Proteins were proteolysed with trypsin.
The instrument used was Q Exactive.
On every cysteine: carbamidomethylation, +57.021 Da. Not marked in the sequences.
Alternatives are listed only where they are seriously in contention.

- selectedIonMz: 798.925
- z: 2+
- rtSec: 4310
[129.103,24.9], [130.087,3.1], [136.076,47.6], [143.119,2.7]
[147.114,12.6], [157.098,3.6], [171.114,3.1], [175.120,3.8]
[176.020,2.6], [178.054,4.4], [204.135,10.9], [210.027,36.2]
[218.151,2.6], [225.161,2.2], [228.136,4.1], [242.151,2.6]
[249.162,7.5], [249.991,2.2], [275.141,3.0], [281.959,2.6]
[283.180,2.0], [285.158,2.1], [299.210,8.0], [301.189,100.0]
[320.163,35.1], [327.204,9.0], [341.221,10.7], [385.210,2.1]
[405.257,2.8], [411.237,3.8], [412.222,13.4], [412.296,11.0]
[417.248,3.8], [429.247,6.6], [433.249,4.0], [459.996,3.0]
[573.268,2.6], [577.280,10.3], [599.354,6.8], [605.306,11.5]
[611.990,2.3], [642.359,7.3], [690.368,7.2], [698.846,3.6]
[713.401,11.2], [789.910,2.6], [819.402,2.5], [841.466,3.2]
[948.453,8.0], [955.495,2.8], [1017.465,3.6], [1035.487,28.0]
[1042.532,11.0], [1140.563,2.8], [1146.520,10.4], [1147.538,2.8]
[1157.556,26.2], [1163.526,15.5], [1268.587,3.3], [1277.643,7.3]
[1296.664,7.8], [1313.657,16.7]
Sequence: LGIGVDSNQNGLQPGK
Confidence: 90%
Mods: none
Observed mass: 1595.835 Da
Residues whose order the peaks leave open: L1-G2, G11-L12
Matched peaks:
m/z 147.114: y_1
m/z 204.135: y_2
m/z 301.189: y_3
m/z 429.247: y_4
m/z 599.354: y_6
m/z 713.401: y_7
m/z 841.466: y_8
m/z 955.495: y_9
m/z 1042.532: y_10
m/z 1157.556: y_11
m/z 1313.657: y_13
m/z 171.114: b_2
m/z 341.221: b_4
m/z 1296.664: b_13
m/z 129.103: y_1-H2O
m/z 130.087: y_1-NH3
m/z 283.180: y_3-H2O
m/z 411.237: y_4-H2O
m/z 412.222: y_4-NH3
m/z 143.119: a_2
m/z 157.098: int(GV)
m/z 228.136: int(GIG)
m/z 242.151: int(LQ)
m/z 285.158: int(NGL)
m/z 327.204: int(GIGV)
m/z 385.210: int(IGVD)